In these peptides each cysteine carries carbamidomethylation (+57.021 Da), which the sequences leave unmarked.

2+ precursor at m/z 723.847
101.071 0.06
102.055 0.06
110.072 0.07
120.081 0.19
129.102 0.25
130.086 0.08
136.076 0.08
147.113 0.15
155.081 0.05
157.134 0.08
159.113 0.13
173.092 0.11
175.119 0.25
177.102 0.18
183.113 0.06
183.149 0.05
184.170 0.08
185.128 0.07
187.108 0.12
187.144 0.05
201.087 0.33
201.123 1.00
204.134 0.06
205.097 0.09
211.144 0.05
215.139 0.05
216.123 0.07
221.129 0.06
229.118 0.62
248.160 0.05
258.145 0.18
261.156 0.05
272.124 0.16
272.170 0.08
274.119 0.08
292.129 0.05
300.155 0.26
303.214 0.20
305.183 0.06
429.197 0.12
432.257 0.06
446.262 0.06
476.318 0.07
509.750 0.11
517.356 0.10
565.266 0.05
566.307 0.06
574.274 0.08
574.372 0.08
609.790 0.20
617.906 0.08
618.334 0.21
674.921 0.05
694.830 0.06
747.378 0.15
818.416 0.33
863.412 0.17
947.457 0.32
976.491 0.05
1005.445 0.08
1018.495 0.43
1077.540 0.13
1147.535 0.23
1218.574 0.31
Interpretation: DIAEAEAEWEKR 99%
Modified residues: none
Explained intensity: 64%
Measured neutral mass: 1445.679 Da
Residues whose order the peaks leave open: D1-I2
Fragment annotation: y1 (175.119) | y2 (303.214) | y3 (432.257) | y4 (618.334) | y5 (747.378) | y6 (818.416) | y7 (947.457) | y8 (1018.495) | y8^2 (509.750) | y9 (1147.535) | y9^2 (574.274) | y10 (1218.574) | y10^2 (609.790) | b2 (229.118) | b3 (300.155) | b4 (429.197) | y9-H2O^2 (565.266) | a2 (201.123) | int IA-CO (157.134) | int AE-CO (173.092) | int IA (185.128) | int AE (201.087) | int EK (258.145) | int AEA (272.124) | imm. E (102.055)

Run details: Organism: Homo sapiens. Conditions of this sample: material: ejaculated spermatozoa. Proteins were digested with trypsin. Fragmentation = HCD.